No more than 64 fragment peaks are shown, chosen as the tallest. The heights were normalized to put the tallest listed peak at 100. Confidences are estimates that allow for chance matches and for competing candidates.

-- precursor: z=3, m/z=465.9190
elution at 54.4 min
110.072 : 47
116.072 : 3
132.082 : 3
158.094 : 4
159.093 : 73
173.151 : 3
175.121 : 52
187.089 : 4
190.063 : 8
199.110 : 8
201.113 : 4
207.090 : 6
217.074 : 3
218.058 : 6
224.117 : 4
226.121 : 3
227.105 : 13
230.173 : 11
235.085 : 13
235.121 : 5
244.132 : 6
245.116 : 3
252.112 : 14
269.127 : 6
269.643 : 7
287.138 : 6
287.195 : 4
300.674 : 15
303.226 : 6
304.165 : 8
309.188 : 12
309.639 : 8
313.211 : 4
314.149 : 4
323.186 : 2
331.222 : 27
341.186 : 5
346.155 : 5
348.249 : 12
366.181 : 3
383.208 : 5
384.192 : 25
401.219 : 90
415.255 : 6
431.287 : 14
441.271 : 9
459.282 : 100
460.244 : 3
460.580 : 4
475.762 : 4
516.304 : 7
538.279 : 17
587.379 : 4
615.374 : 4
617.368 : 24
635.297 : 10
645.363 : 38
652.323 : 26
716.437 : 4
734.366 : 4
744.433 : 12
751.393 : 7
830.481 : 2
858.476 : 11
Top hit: [+229.1629]-TQWVNHPER
Posterior probability: 99%
Mods: a TMT 6/10/11-plex tag on the N-terminus; Elemental formula: C59[13C]4H95N18[15N]O17; Error: +6.7 ppm; Intensity explained: 81%; Cleavages seen: 8 of 8; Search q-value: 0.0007; Protein match: Molybdopterin oxidoreductase (Dhaf_3471, B8FQ28); Protein positions: 96-104; Taxon: Desulfitobacterium hafniense
Peak labels:
459.28  b2
401.22  y3
159.09  imm. W
175.12  y1
110.07  imm. H
645.36  b3
331.22  b1
652.32  y5
384.19  y3-NH3
617.37  a3
538.28  y4
252.11  NH internal
431.29  a2
227.11  PE internal
744.43  b4
858.48  b5
230.17  intact tag
635.30  y5-NH3
441.27  b2-H2O
304.17  y2
199.11  PE-CO internal
269.64  y4++
751.39  y6
287.14  y2-NH3
303.23  a1
235.12  HP internal
383.21  y3-H2O
224.12  NH-CO internal
158.09  y1-NH3
460.58  prec-NH3+++ isotope
201.11  y3++
716.44  a4
734.37  y6-NH3
460.24  prec-NH3+++
830.48  a5

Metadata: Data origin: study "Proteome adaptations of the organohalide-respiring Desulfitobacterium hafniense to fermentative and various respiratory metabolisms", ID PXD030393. The sample analysed here came from Desulfitobacterium hafniense DCB-2. Sample conditions: strain: DCB-2; material: cells; extract: OFF-Gel peptide fraction; fraction: 10. The protease used was trypsin. Instrument = Orbitrap Fusion Lumos; fragmentation = HCD.